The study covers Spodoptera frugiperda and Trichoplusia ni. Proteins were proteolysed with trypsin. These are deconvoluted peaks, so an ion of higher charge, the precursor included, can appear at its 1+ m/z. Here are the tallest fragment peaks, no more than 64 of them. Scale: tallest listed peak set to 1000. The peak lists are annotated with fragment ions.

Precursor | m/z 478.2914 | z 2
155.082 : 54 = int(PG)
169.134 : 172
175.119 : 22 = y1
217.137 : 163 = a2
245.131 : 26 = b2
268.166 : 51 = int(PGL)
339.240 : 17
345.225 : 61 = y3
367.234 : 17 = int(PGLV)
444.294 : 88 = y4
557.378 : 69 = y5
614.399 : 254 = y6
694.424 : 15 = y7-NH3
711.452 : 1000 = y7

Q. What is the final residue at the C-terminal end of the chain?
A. R, that is, arginine.

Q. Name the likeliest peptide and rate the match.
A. LMPGLVGLR (prob. 99%)